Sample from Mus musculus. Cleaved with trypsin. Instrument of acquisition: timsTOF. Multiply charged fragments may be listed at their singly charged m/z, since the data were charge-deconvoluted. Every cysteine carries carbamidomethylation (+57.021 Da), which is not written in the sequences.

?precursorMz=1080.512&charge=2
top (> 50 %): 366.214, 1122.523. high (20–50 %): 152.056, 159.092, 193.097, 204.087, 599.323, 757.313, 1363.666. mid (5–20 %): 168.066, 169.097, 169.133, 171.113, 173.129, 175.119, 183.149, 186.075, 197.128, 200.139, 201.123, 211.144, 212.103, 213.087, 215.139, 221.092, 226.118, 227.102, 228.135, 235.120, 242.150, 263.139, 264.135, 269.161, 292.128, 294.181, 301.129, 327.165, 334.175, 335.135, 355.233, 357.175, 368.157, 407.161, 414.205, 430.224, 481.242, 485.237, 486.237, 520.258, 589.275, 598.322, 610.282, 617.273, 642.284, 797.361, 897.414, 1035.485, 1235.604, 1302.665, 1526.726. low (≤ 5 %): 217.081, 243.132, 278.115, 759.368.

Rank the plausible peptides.
GYIWNYGALPQTWEDPHL, probability 0.99

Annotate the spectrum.
269.16: y2 +HL, 366.21: y3 +P, 481.24: y4 +D, 610.28: y5 +E, 897.41: y7 +TW, 1122.52: y9 +PQ, 1235.60: y10 +L, 1363.67: y12 +GA, 1526.73: y13 +Y, 221.09: b2 +GY, 334.18: b3 +I, 520.26: b4 +W, 797.36: b6 +NY, 617.27: b5-NH3, 193.10: a2, 183.15: internal LP-CO, 211.14: internal LP, 213.09: internal DP, 226.12: internal PQ, 235.12: internal PH, 242.15: internal GAL, 278.12: internal NY, 292.13: internal YGA, 301.13: internal WN, 327.17: internal PQT, 335.14: internal NYG, 642.28: internal PQTWE, 757.31: internal PQTWED, 159.09: W immonium

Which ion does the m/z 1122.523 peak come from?
m/z 1122.523 is assigned as y9, that is, the last 9 residues (PQTWEDPHL), charge 1+.

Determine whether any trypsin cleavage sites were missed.
Missed sites: 0.

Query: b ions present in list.
b2, b3, b4 and b6.

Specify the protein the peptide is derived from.
Inorganic pyrophosphatase 2, mitochondrial (Ppa2, Q91VM9), residues 132 to 149.